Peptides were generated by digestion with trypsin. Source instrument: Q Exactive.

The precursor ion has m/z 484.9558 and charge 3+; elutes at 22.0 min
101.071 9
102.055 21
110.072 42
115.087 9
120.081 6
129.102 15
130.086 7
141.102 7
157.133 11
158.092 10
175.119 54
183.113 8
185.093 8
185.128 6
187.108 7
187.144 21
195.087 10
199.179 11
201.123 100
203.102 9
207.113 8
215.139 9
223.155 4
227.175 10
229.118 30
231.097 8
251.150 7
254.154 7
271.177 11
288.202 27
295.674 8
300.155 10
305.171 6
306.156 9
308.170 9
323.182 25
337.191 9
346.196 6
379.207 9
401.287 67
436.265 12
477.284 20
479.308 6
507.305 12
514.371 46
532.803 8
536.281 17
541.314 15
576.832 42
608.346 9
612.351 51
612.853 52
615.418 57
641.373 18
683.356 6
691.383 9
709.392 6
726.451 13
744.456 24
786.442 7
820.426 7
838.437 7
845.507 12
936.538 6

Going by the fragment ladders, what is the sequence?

The precursor's neutral mass is 1451.846 Da, given m/z 484.9558 and charge 3+.

The y series is read from the C-terminus and starts from water plus a proton (19.018):
y1 175.119: +156.101 = R
y2 288.202: +113.083 = L/I
y3 401.287: +113.085 = L/I
y4 514.371: +113.084 = L/I
y5 615.418: +101.047 = T
y6 744.456: +129.038 = E
y7 845.507: +101.051 = T
Delta mass, final y ion to intact peptide (MH+): 607.35 = a gap, not read here

The b ladder begins at 1.007 (a proton) and is read from the N-terminus:
b 323.182: +322.175 = a gap, not read here
b 436.265: +113.083 = L/I
b 507.305: +71.040 = A
b 608.346: +101.041 = T
b 709.392: +101.046 = T
b 838.437: +129.045 = E

That gives (322.175 Da)LATTETLLLR; these steps do not settle the rest. Mass does not tell L from I, so L stands for either.

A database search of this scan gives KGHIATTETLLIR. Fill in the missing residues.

- KGH: calculated 322.175, observed 322.175
Whole peptide: calculated 1451.846 Da, measured 1451.846.

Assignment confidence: very high
Fragment assignments: 102.055 imm E | 110.072 imm H | 157.133 internal IA-CO | 158.092 y1-NH3 | 175.119 y1 | 185.093 internal TT-H2O | 185.128 internal IA | 187.144 internal TL-CO | 195.087 internal GH | 199.179 internal LL-CO | 203.102 internal TT | 215.139 internal TL | 223.155 internal HI-CO | 227.175 internal LL | 231.097 internal TE | 251.150 internal HI | 254.154 b5^2 | 271.177 y2-NH3 | 288.202 y2 | 295.674 b6-H2O^2 | 305.171 b3-H2O | 306.156 b3-NH3 | 308.170 internal GHI | 323.182 b3 | 346.196 b7-H2O^2 | 379.207 internal GHIA | 401.287 y3 | 436.265 b4 | 479.308 a5 | 507.305 b5 | 514.371 y4 | 608.346 b6 | 615.418 y5 | 691.383 b7-H2O | 709.392 b7 | 726.451 y6-H2O | 744.456 y6 | 820.426 b8-H2O | 838.437 b8 | 845.507 y7